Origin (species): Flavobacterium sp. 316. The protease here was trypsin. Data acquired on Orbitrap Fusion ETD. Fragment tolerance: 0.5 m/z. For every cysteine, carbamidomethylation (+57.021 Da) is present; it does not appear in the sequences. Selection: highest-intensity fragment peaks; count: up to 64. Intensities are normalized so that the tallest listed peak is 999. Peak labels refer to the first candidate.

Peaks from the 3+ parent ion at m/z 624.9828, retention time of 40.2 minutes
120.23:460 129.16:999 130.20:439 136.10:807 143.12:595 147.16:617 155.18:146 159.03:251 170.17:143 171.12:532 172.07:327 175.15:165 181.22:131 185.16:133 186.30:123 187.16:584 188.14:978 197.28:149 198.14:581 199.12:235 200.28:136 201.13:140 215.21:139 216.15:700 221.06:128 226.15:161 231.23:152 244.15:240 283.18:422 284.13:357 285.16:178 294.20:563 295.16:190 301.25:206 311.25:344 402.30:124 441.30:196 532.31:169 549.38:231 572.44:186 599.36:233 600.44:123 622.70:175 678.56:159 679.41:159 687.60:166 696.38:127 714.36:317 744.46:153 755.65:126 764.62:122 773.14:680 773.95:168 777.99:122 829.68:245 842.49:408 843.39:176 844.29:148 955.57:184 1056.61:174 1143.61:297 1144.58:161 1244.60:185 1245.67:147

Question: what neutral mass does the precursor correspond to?
M = (m/z − 1.00728) × 3 = 1871.927 Da.

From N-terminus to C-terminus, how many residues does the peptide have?
17 residues.

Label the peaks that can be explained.
120.23 is imm(F), 129.16 is y1-H2O, 147.16 is y1, 188.14 is a2, 198.14 is b2-H2O, 216.15 is b2, 294.20 is y2, 301.25 is a3, 311.25 is b3-H2O, 441.30 is y3, 572.44 is y10++, 599.36 is y5, 600.44 is y5 13C, 678.56 is y12-H2O++, 687.60 is y12++, 696.38 is y6-H2O, 714.36 is y6, 744.46 is y13++, 773.14 is y14++, 829.68 is y15++, 842.49 is y7, 843.39 is y7 13C, 955.57 is y8, 1056.61 is y9, 1143.61 is y10, 1144.58 is y10 13C, 1244.60 is y11, 1245.67 is y11 13C

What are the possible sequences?
NTIGNETSTIKDASFFK
P(correct): 99%

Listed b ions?
b2.

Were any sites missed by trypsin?
1; cleavage was missed after K11.

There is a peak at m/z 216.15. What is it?
m/z 216.15 = b2; the first 2 residues (NT), charge 1+.